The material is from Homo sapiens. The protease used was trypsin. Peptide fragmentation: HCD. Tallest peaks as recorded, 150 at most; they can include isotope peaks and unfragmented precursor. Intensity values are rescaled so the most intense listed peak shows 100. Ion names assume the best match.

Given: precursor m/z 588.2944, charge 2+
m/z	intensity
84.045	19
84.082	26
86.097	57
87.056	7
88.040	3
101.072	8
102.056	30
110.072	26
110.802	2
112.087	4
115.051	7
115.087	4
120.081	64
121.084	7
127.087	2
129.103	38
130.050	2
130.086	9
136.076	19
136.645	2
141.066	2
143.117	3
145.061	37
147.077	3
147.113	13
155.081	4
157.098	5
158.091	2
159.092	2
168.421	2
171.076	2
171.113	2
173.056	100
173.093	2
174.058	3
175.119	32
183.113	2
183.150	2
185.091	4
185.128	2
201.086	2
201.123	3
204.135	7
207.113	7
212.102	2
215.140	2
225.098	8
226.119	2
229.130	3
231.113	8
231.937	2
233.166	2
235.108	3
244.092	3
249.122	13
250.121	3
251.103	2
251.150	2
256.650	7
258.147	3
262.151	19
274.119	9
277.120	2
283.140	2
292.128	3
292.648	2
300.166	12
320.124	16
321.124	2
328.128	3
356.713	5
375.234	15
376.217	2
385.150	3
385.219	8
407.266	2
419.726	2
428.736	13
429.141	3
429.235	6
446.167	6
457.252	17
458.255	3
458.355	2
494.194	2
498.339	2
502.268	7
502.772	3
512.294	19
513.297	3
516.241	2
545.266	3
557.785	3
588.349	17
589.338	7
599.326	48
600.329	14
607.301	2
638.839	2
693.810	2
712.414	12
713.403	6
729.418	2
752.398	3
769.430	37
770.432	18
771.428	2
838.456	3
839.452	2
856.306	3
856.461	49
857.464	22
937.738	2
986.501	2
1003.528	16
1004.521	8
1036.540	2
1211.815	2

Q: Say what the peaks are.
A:
m/z 175.119: y1+
m/z 262.151: y2+
m/z 375.234: y3+
m/z 512.294: y4+
m/z 599.326: y5+
m/z 300.166: y5++
m/z 712.414: y6+
m/z 356.713: y6++
m/z 769.430: y7+
m/z 385.219: y7++
m/z 856.461: y8+
m/z 428.736: y8++
m/z 1003.528: y9+
m/z 502.268: y9++
m/z 173.056: b1+
m/z 320.124: b2+
m/z 158.091: y1-NH3+
m/z 752.398: y7-NH3+
m/z 376.217: y7-H2O++
m/z 838.456: y8-H2O+
m/z 419.726: y8-H2O++
m/z 986.501: y9-NH3+
m/z 446.167: b4-H2O+
m/z 145.061: a1+
m/z 292.128: a2+
m/z 143.117: int GL-CO
m/z 171.113: int GL
m/z 183.113: int LS-H2O
m/z 201.123: int LS
m/z 207.113: int FS-CO
m/z 225.098: int SH
m/z 235.108: int FS
m/z 251.150: int HL
m/z 258.147: int SGL
m/z 84.045: imm(E-H2O)
m/z 86.097: imm(L/I)
m/z 102.056: imm(E)
m/z 110.072: imm(H)
m/z 112.087: imm(R-NH3)
m/z 120.081: imm(F)
m/z 121.084: imm(F) iso1
m/z 174.058: b1+ iso1
m/z 321.124: b2+ iso1
m/z 429.235: y8++ iso1
m/z 502.772: y9++ iso1
m/z 513.297: y4+ iso1
m/z 600.329: y5+ iso1
m/z 770.432: y7+ iso1
m/z 839.452: y8-H2O+ iso1
m/z 857.464: y8+ iso1

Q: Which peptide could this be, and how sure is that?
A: [Carbamyl]-EFSGLSHLSR [secure]

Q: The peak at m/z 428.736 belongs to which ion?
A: m/z 428.736: y8++, the last 8 residues (SGLSHLSR), charge 2+.

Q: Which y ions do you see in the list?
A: y1, y2, y3, y4, y5, y6, y7, y8 and y9.

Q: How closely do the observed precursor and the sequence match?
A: Using the theoretical m/z of 588.2938, one obtains an error of +1.0 ppm.

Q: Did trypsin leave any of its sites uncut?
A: No.